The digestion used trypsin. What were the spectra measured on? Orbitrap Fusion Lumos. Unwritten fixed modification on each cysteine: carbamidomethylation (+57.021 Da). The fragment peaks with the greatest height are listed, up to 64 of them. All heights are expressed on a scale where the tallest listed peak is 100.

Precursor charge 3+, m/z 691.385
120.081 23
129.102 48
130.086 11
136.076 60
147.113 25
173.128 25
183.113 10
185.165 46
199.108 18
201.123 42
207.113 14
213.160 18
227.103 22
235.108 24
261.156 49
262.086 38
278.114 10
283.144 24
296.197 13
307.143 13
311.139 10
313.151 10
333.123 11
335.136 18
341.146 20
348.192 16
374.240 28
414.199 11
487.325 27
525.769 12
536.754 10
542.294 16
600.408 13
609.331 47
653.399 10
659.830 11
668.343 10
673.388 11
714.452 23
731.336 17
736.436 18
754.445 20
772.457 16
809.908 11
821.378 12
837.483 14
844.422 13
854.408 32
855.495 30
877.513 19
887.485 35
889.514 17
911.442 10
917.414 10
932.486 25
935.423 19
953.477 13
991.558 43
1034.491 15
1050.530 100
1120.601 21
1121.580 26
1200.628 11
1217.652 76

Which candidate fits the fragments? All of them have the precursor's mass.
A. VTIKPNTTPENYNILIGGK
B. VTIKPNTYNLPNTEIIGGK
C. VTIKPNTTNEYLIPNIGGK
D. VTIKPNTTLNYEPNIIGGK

The answer is VTIKPNTTPENYNILIGGK, option A.

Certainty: very high, 99%
Annotated peaks:
* 147.113 = y1
* 261.156 = y3
* 374.240 = y4
* 487.325 = y5
* 600.408 = y6
* 714.452 = y7
* 877.513 = y8
* 991.558 = y9
* 1120.601 = y10
* 1217.652 = y11
* 609.331 = y11++
* 201.123 = b2
* 653.399 = b6
* 754.445 = b7
* 855.495 = b8
* 129.102 = y1-H2O
* 130.086 = y1-NH3
* 1200.628 = y11-NH3
* 183.113 = b2-H2O
* 296.197 = b3-H2O
* 736.436 = b7-H2O
* 837.483 = b8-H2O
* 173.128 = a2
* 199.108 = internal-TP
* 227.103 = internal-PE
* 278.114 = internal-NY
* 313.151 = internal-PNT
* 341.146 = internal-PEN
* 414.199 = internal-PNTT
* 731.336 = internal-PENYNI
* 136.076 = imm. Y